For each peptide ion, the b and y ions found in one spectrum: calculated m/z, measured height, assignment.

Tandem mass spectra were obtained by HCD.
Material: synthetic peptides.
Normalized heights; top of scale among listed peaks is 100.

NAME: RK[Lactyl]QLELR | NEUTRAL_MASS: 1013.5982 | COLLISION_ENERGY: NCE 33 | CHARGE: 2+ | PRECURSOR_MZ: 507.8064
MZ,height,Annotation
175.12,43,y1
288.20,96,y2
299.69,2,b4++
357.22,3,b2
364.21,2,b5++
417.25,2,y3
420.75,1,b6++
429.76,1,y6++
485.28,8,b3
530.33,3,y4
598.37,14,b4
658.39,10,y5
727.41,100,b5
840.49,19,b6
858.50,20,y6
END

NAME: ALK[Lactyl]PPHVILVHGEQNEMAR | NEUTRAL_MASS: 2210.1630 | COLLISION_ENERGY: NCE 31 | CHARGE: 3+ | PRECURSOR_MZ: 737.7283
MZ,height,Annotation
175.12,56,y1
185.13,40,b2
246.16,3,y2
374.67,6,y6++
377.20,14,y3
385.24,60,b3
439.20,1,y7++
467.71,1,y8++
482.30,1,b4
536.24,19,y9++
585.77,6,y10++
620.28,4,y5
716.41,1,b6
748.34,11,y6
748.39,12,y13++
816.92,27,y14++
865.44,14,y15++
877.38,5,y7
913.97,100,y16++
934.40,52,y8
983.51,5,b17++
1014.03,3,y17++
1070.57,3,y18++
1071.46,18,y9
1140.71,1,b10
1170.53,8,y10
1283.62,8,y11
1396.70,7,y12
1495.77,8,y13
1632.83,2,y14
END

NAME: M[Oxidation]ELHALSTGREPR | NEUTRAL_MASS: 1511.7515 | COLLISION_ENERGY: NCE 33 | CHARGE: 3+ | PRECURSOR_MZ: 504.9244
MZ,height,Annotation
175.12,40,y1
272.17,85,y2
277.09,16,b2
358.20,1,y6++
390.17,13,b3
401.21,2,y3
401.71,4,y7++
458.25,22,y8++
493.77,66,y9++
527.23,8,b4
556.78,2,b10++
562.30,100,y10++
598.27,2,b5
618.84,60,y11++
621.30,17,b11++
683.37,15,y12++
715.38,12,y6
802.42,3,y7
986.54,3,y9
END